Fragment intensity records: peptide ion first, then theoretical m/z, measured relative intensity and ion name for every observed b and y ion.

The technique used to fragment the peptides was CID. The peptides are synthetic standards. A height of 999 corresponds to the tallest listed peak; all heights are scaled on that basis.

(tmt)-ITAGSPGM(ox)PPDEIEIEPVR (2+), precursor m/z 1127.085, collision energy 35
343.254 70 b(1)
371.240 110 y(3)
444.302 100 b(2)
500.283 40 y(4)
515.339 150 b(3)
572.361 200 b(4)
613.367 150 y(5)
647.338 40 y(11)++
659.393 559 b(5)
742.409 70 y(6)
756.445 20 b(6)
797.893 40 y(14)++
813.467 180 b(7)
855.493 140 y(7)
869.919 40 y(16)++
960.502 460 b(8)
984.536 569 y(8)
1057.555 10 b(9)
1099.563 70 y(9)
1196.616 60 y(10)
1269.635 200 b(11)
1293.668 999 y(11)
1398.677 40 b(12)
1440.704 30 y(12)
1497.725 40 y(13)
1511.761 30 b(13)
1594.778 330 y(14)
1640.804 50 b(14)
1681.810 40 y(15)
1738.832 100 y(16)
1753.888 30 b(15)
1809.869 40 y(17)
1882.931 70 b(16)
1910.916 80 y(18)

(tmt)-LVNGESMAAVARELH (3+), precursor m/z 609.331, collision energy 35
269.161 30 y(2)
343.254 20 b(1)
362.709 30 y(6)++
398.203 40 y(3)
433.746 40 y(8)++
442.323 30 b(2)
499.266 30 y(9)++
542.782 70 y(10)++
554.305 40 y(4)
556.366 30 b(3)
613.387 10 b(4)
625.342 110 y(5)
692.836 40 y(13)++
714.895 30 b(12)++
724.410 120 y(6)
742.430 80 b(5)
779.416 430 b(13)++
795.447 140 y(7)
829.462 110 b(6)
835.958 999 b(14)++
866.484 70 y(8)
960.502 30 b(7)
997.525 20 y(9)
1031.539 20 b(8)
1102.576 20 b(9)

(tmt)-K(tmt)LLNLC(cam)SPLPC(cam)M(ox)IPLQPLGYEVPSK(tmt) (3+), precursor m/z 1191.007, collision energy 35
376.276 40 y(1)
463.308 20 y(2)
520.865 30 b(5)++
560.361 450 y(3)
561.324 40 y(8)++
587.428 20 b(1)
600.881 30 b(6)++
609.850 70 y(9)++
644.397 60 b(7)++
659.429 160 y(4)
700.512 40 b(2)
749.465 220 b(9)++
778.948 240 y(12)++
788.472 100 y(5)
797.991 30 b(10)++
813.596 40 b(3)
835.490 30 y(13)++
878.007 50 b(11)++
909.008 10 y(14)++
927.639 80 b(4)
951.535 420 y(6)
989.023 30 y(15)++
1008.066 929 b(13)++
1008.556 659 y(7)
1037.549 889 y(16)++
1040.723 90 b(5)
1056.593 40 b(14)++
1094.091 50 y(17)++
1113.135 240 b(15)++
1121.640 190 y(8)
1142.618 300 y(18)++
1177.164 400 b(16)++
1200.754 90 b(6)
1218.693 989 y(9)
1225.691 20 b(17)++
1266.149 30 y(20)++
1282.233 360 b(18)++
1287.786 220 b(7)
1310.743 110 b(19)++
1346.752 90 y(10)
1379.713 20 y(22)++
1384.839 20 b(8)
1392.275 180 b(20)++
1456.796 160 b(21)++
1459.836 40 y(11)
1492.797 70 y(24)++
1497.923 999 b(9)
1506.330 609 b(22)++
1554.857 20 b(23)++
1556.889 869 y(12)
1594.975 20 b(10)
1598.373 40 b(24)++
1669.973 40 y(13)
1755.006 30 b(11)
1817.008 20 y(14)
1902.042 20 b(12)

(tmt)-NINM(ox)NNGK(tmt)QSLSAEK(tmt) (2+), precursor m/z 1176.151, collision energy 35
344.213 40 b(1)
376.276 999 y(1)
457.297 40 b(2)
496.285 20 y(7)++
505.318 80 y(2)
571.340 100 b(3)
576.355 50 y(3)
663.387 90 y(4)
674.914 20 y(8)++
760.446 20 y(10)++
817.467 20 y(11)++
832.418 60 b(5)
844.961 210 b(11)++
863.504 110 y(6)
888.477 40 b(12)++
890.985 60 y(12)++
923.996 40 b(13)++
946.461 759 b(6)
948.006 250 y(13)++
988.517 180 b(14)++
991.562 130 y(7)
1003.483 40 b(7)
1004.549 120 y(14)++
1348.820 30 y(8)
1360.741 40 b(8)
1405.842 90 y(9)
1488.799 50 b(9)
1519.884 70 y(10)
1575.831 40 b(10)
1633.927 20 y(11)
1688.915 60 b(11)
1775.947 30 b(12)
1780.963 10 y(12)
1846.984 20 b(13)
1895.006 30 y(13)
1976.027 80 b(14)

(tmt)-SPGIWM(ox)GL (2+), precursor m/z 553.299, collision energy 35
189.123 54 y(2)
317.202 756 b(1)
336.159 540 y(3)
414.255 459 b(2)
471.276 108 b(3)
522.238 972 y(4)
584.361 999 b(4)
635.322 54 y(5)
770.440 783 b(5)
789.396 891 y(7)
917.475 216 b(6)
974.497 135 b(7)

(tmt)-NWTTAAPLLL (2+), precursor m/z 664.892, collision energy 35
245.186 29 y(2)
455.323 705 y(4)
526.360 118 y(5)
803.425 147 b(5)
874.462 999 b(6)
1084.599 147 b(8)

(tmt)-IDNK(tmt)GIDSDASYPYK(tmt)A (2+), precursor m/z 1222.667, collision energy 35
447.313 90 y(2)
458.281 170 b(2)
572.324 30 b(3)
610.376 40 y(3)
707.429 969 y(4)
708.890 270 b(9)++
744.409 20 b(10)++
758.380 70 y(12)++
787.925 30 b(11)++
869.457 30 b(12)++
870.492 210 y(5)
917.983 20 b(13)++
929.582 180 b(4)
937.009 70 y(13)++
957.524 160 y(6)
986.604 180 b(5)
994.030 839 y(14)++
999.515 20 b(14)++
1028.561 999 y(7)
1051.544 120 y(15)++
1099.688 240 b(6)
1143.588 230 y(8)
1178.144 569 b(15)++
1214.714 60 b(7)
1230.620 360 y(9)
1301.747 30 b(8)
1345.647 140 y(10)
1416.773 839 b(9)
1458.731 20 y(11)
1487.811 80 b(10)
1515.753 120 y(12)
1574.843 90 b(11)
1737.906 250 b(12)
1873.011 20 y(13)
1987.054 110 y(14)
1998.022 50 b(14)

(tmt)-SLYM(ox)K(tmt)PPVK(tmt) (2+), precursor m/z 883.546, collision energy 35
317.202 40 b(1)
376.276 150 y(1)
430.286 80 b(2)
475.344 20 y(2)
513.857 40 y(5)++
549.325 20 b(5)++
572.397 90 y(3)
587.375 20 y(6)++
593.350 140 b(3)
668.907 60 y(7)++
669.450 999 y(4)
695.912 60 b(8)++
725.449 40 y(8)++
740.385 50 b(4)
1026.708 130 y(5)
1097.643 330 b(5)
1173.743 50 y(6)
1194.696 20 b(6)
1336.806 50 y(7)
1390.817 90 b(8)
1449.890 20 y(8)

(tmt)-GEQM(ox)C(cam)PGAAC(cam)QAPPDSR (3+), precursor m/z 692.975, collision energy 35
262.151 39 y(2)
286.145 39 y(5)++
377.178 20 y(3)
465.709 59 y(8)++
474.231 39 y(4)
501.227 39 y(9)++
544.293 20 b(3)
571.283 999 y(5)
613.783 59 y(12)++
642.321 98 y(6)
770.379 59 y(7)
851.359 118 b(5)
930.410 59 y(8)
1001.447 39 y(9)
1076.470 59 b(8)
1147.507 59 b(9)
1506.634 39 b(12)

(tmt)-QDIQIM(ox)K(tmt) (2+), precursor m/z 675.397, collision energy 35
376.276 400 y(1)
473.256 999 b(2)
586.340 400 b(3)
714.398 200 b(4)
877.538 799 y(5)
992.565 200 y(6)

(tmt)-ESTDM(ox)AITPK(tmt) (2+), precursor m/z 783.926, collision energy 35
359.213 110 b(1)
376.276 220 y(1)
446.245 50 b(2)
473.328 999 y(2)
547.292 60 b(3)
574.376 400 y(3)
604.823 10 y(9)++
662.319 799 b(4)
687.460 120 y(4)
758.497 110 y(5)
809.355 50 b(5)
880.392 120 b(6)
905.533 350 y(6)
993.476 350 b(7)
1020.560 40 y(7)
1094.524 390 b(8)
1121.607 30 y(8)
1191.576 20 b(9)
1208.639 80 y(9)

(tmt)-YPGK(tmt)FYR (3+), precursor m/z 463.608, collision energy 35
175.119 270 y(1)
338.182 50 y(2)
393.234 470 b(1)
421.758 60 y(4)++
450.269 120 y(5)++
452.786 839 b(4)++
485.251 30 y(3)
490.286 100 b(2)
498.795 979 y(6)++
526.321 869 b(5)++
547.308 30 b(3)
607.852 999 b(6)++
842.509 40 y(4)
996.583 50 y(6)

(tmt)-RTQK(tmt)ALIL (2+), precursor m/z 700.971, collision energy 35
386.271 40 b(1)
487.319 80 b(2)
508.339 90 y(7)++
522.340 210 b(5)++
578.882 999 b(6)++
615.378 50 b(3)
635.424 470 b(7)++
786.565 20 y(5)
914.624 20 y(6)
1015.671 70 y(7)
1043.673 10 b(5)
1156.757 20 b(6)

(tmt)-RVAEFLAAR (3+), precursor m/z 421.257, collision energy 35
159.100 10 y(3)++
175.119 230 y(1)
193.639 120 b(1)++
215.642 20 y(4)++
243.174 40 b(2)++
246.156 70 y(2)
278.692 90 b(3)++
289.176 30 y(5)++
317.193 410 y(3)
343.213 629 b(4)++
386.271 180 b(1)
389.216 150 y(7)++
416.748 20 b(5)++
430.277 290 y(4)
438.751 30 y(8)++
473.290 629 b(6)++
485.340 140 b(2)
508.808 999 b(7)++
544.327 659 b(8)++
556.377 70 b(3)
577.346 440 y(5)
685.419 70 b(4)
706.388 70 y(6)
777.425 40 y(7)
832.488 30 b(5)
876.494 30 y(8)
945.572 20 b(6)
1016.609 30 b(7)